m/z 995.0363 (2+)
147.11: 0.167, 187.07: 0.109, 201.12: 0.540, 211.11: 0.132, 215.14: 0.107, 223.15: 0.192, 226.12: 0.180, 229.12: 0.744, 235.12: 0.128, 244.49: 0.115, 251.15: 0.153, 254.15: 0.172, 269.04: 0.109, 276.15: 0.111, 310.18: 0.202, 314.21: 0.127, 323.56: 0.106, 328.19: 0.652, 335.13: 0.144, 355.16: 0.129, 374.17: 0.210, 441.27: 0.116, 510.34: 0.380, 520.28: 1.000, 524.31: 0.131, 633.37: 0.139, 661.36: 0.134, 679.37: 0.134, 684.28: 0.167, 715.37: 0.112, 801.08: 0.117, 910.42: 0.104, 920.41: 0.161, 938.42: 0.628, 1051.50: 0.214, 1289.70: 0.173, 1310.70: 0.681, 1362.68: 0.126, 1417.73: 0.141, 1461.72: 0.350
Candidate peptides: {"EVVLTHPADETTSVHILK": 0.90}
Chemical formula: C88H145N23O29 | Error: +0.1 ppm | Intensity explained: 55% | Bond coverage: 6 of 17 | Protein: Glucose-6-phosphate 1-epimerase (YMR099C, Q03161) | Protein positions: 9-26 | Neutral mass: 1988.058 Da | Stretches of unproven order: E1-V2, T5-H6, P7-V14, H15-L17
Peaks accounted for: 147.11 y1; 510.34 y4; 1310.70 y12; 229.12 b2; 328.19 b3; 441.27 b4; 679.37 b6; 715.37 y13-H2O^2; 211.11 b2-H2O; 310.18 b3-H2O; 524.31 b5-H2O; 661.36 b6-H2O; 1461.72 b14-H2O; 201.12 a2; 187.07 internal-AD; 215.14 internal-LT; 223.15 internal-HI-CO; 235.12 internal-HP; 251.15 internal-HI; 314.21 internal-VLT

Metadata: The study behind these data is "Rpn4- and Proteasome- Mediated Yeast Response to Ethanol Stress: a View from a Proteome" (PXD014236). Sample source (organism): Saccharomyces cerevisiae. Sample details: medium: YPD. Enzyme: trypsin. These spectra were measured on Q Exactive HF.